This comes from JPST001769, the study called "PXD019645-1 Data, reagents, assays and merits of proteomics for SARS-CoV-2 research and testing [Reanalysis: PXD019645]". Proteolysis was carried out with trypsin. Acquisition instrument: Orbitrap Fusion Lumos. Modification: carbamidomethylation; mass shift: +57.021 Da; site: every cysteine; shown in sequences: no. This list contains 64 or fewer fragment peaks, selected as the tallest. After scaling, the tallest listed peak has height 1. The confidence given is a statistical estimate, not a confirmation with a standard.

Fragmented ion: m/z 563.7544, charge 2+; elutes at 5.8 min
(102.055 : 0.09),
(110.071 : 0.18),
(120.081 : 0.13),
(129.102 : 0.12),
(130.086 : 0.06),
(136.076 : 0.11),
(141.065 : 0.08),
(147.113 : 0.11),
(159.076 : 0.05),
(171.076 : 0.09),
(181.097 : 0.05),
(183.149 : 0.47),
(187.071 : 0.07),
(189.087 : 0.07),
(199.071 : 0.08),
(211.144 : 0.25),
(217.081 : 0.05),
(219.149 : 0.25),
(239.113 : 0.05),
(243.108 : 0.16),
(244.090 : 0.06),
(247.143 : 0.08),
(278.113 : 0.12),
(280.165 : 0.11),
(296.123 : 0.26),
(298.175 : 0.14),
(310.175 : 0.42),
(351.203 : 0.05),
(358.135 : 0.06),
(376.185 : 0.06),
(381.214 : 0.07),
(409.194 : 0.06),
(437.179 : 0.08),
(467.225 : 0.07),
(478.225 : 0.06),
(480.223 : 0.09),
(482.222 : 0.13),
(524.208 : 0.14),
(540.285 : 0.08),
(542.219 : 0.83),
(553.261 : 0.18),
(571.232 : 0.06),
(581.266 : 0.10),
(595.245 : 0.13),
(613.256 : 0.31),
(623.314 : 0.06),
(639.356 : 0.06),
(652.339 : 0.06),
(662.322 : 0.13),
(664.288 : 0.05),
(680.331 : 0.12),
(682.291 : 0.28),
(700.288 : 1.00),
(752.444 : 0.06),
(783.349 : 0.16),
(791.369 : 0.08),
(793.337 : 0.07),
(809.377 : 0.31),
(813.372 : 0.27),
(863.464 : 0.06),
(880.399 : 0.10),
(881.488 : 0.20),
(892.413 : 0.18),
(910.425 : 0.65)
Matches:
1. ESPLSAPSDHS - very high, 99%
Chemical formula: C46H71N13O20; Share of listed intensity explained: 56%; Cleavages seen: 7 of 10; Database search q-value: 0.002; Order not fixed by the main ion series: E1-S2, P7-S8, H10-S11
Assigned peaks:
(102.055 : 0.09) = a1,
(110.071 : 0.18) = immonium H,
(120.081 : 0.13) = n/a,
(129.102 : 0.12) = n/a,
(130.086 : 0.06) = n/a,
(136.076 : 0.11) = n/a,
(141.065 : 0.08) = internal-SA-H2O,
(147.113 : 0.11) = n/a,
(159.076 : 0.05) = internal-SA,
(171.076 : 0.09) = n/a,
(181.097 : 0.05) = n/a,
(183.149 : 0.47) = internal-PL-CO,
(187.071 : 0.07) = n/a,
(189.087 : 0.07) = a2,
(199.071 : 0.08) = b2-H2O,
(211.144 : 0.25) = internal-PL,
(217.081 : 0.05) = b2,
(219.149 : 0.25) = n/a,
(239.113 : 0.05) = n/a,
(243.108 : 0.16) = y2,
(244.090 : 0.06) = n/a,
(247.143 : 0.08) = n/a,
(278.113 : 0.12) = n/a,
(280.165 : 0.11) = internal-SPL-H2O,
(296.123 : 0.26) = b3-H2O,
(298.175 : 0.14) = internal-SPL,
(310.175 : 0.42) = n/a,
(351.203 : 0.05) = n/a,
(358.135 : 0.06) = y3,
(376.185 : 0.06) = n/a,
(381.214 : 0.07) = n/a,
(409.194 : 0.06) = n/a,
(437.179 : 0.08) = internal-PSDH,
(467.225 : 0.07) = n/a,
(478.225 : 0.06) = n/a,
(480.223 : 0.09) = n/a,
(482.222 : 0.13) = n/a,
(524.208 : 0.14) = y5-H2O,
(540.285 : 0.08) = n/a,
(542.219 : 0.83) = y5,
(553.261 : 0.18) = n/a,
(571.232 : 0.06) = n/a,
(581.266 : 0.10) = n/a,
(595.245 : 0.13) = y6-H2O,
(613.256 : 0.31) = y6,
(623.314 : 0.06) = n/a,
(639.356 : 0.06) = n/a,
(652.339 : 0.06) = n/a,
(662.322 : 0.13) = n/a,
(664.288 : 0.05) = n/a,
(680.331 : 0.12) = n/a,
(682.291 : 0.28) = n/a,
(700.288 : 1.00) = y7,
(752.444 : 0.06) = n/a,
(783.349 : 0.16) = n/a,
(791.369 : 0.08) = n/a,
(793.337 : 0.07) = n/a,
(809.377 : 0.31) = n/a,
(813.372 : 0.27) = y8,
(863.464 : 0.06) = n/a,
(880.399 : 0.10) = n/a,
(881.488 : 0.20) = n/a,
(892.413 : 0.18) = y9-H2O,
(910.425 : 0.65) = y9
Probably co-isolated: FVELVHQQK/2 at m/z 564.31, with y1 147.11, b2 247.14, b3 376.19, y4 540.29, y5 639.36, y6 752.44